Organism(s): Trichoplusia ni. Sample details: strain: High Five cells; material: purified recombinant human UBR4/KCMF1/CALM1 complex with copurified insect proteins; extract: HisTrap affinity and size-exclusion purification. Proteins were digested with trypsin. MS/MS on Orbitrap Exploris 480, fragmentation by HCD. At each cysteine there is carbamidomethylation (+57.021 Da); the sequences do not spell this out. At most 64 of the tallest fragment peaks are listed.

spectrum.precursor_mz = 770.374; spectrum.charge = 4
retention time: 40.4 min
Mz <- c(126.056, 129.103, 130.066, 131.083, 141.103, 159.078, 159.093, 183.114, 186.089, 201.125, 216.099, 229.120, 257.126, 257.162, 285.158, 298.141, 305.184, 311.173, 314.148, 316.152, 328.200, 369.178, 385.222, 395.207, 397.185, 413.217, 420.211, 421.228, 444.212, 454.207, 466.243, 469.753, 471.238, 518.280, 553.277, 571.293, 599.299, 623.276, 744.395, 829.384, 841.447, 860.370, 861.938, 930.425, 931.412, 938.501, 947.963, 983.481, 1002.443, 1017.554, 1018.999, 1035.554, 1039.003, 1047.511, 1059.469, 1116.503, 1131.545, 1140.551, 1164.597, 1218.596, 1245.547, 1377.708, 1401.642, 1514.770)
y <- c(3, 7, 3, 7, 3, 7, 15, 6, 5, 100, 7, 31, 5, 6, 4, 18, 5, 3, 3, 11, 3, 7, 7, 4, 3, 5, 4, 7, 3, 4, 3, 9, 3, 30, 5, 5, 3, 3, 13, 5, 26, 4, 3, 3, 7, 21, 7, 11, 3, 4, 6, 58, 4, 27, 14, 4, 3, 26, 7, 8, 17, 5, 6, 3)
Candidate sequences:
* DLSAGAGAGVWGAAGDAHHNVEPPPPQVDASK | 99%
Modified residues: none | Monoisotopic mass: 3077.4591 Da | Share of listed intensity explained: 78% | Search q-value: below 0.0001 | Protein match: Ankyrin repeat domain-containing protein 17 isoform X1 (LOC113496677, A0A7E5VUF2) | Protein's organism: Trichoplusia ni | Order not fixed by the main ion series: D1-L2, A4-G5, A6-A8, G9-V10, G15-D16, A17-H18, N20-V21, P26-V28, A30-K32
Identified fragments:
201.13: a2
1035.55: y10
229.12: b2
518.28: y10^2
1047.51: y21^2
1140.55: y22^2
841.45: y8
938.50: y9
298.14: b3-H2O
159.09: imm W
744.40: y7
983.48: y19^2
316.15: b3
469.75: y9^2
1218.60: y24^2
947.96: y18^2
369.18: b4-H2O
421.23: y8^2
131.08: int. SA-CO
216.10: int. SAG
1164.60: y11
129.10: y1-H2O
159.08: int. SA
1019.00: y20^2
305.18: y3
186.09: int. GAG
257.13: int. AGAG
1377.71: y13
420.21: y4
285.16: int. GAGV
1039.00: y21-NH3^2
444.21: b5
1514.77: y14
1131.55: y22-H2O^2
861.94: y16^2